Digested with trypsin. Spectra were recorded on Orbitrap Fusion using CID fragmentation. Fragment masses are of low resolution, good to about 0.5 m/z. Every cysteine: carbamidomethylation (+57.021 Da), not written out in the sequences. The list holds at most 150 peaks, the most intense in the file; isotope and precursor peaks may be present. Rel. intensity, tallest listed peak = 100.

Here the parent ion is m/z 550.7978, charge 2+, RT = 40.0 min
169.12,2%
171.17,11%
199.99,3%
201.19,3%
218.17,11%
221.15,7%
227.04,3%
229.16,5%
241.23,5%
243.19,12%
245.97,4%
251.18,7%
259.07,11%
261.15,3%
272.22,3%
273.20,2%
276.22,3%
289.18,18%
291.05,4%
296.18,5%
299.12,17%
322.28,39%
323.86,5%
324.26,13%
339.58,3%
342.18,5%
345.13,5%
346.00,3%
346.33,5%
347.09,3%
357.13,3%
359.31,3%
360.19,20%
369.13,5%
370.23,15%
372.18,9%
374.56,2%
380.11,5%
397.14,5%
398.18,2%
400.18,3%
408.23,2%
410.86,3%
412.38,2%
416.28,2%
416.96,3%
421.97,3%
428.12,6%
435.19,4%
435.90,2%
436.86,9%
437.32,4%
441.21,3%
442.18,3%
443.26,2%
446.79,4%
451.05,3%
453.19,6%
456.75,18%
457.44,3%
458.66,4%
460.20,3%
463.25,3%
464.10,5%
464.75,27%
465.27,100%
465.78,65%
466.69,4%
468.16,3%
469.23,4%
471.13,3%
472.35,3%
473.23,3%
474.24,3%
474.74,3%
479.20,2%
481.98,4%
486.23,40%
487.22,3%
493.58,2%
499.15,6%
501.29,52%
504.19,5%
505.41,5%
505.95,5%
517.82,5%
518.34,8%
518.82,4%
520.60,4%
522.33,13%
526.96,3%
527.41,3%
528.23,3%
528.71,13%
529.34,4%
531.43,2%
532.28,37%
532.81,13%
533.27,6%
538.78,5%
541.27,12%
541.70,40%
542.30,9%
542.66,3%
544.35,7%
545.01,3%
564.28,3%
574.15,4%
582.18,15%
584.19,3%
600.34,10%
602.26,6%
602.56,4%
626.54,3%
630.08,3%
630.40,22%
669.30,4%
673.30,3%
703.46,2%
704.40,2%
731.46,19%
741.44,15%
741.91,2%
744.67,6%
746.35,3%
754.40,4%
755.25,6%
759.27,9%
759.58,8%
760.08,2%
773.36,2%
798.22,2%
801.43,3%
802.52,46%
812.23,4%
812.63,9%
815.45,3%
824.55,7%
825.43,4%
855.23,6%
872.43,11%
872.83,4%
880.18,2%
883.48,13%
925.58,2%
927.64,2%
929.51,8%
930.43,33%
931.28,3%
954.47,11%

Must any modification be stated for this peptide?
Modifications to report: none.

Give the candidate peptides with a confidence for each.
AVQAEELAAAK
Match confidence: very strong, 99%

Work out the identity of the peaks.
  465.78 y9(2+)
  802.52 y8
  541.70 p-18(2+)
  930.43 y9
  360.19 y4
  731.46 y7
  289.18 y3
  299.12 b3
  370.23 b4
  741.44 b7
  883.48 b9
  954.47 b10
  171.17 b2
  218.17 y2
  600.34 a6
  931.28 y9 13C